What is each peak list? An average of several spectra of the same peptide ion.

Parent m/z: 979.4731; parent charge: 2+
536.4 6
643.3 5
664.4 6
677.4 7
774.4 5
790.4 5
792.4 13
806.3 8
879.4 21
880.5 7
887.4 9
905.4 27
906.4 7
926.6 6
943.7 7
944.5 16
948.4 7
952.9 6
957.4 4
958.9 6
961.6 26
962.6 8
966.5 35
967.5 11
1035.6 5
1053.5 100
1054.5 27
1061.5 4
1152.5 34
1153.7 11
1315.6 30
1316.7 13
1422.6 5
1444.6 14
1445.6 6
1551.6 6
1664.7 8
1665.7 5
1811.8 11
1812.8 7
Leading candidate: IDDGLEYVSSSQQELFK [confident, 99%]
PTMs: none | Formula: C86H132N20O32 | Theoretical neutral mass: 1956.9317 Da | Explained intensity: 83% | Bonds covered: 12 of 16 | Organism: Schizosaccharomyces pombe
Annotation:
y4: 536.4
b6: 643.3
y5: 664.4
y6-H2O: 774.4
y6: 792.4
b7: 806.3
y7: 879.4
y7 isotope: 880.5
b8-H2O: 887.4
b8: 905.4
b8 isotope: 906.4
y8-H2O: 948.4
y8: 966.5
y8 isotope: 967.5
y9-H2O: 1035.6
y9: 1053.5
y9 isotope: 1054.5
b10-H2O: 1061.5
y10: 1152.5
y10 isotope: 1153.7
y11: 1315.6
y11 isotope: 1316.7
b13: 1422.6
y12: 1444.6
y12 isotope: 1445.6
b14: 1551.6
b15: 1664.7
b15 isotope: 1665.7
b16: 1811.8
b16 isotope: 1812.8

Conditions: Species of origin: Schizosaccharomyces pombe. Fragmentation was carried out by CID. MS2 resolution: low (0.5 m/z tolerance).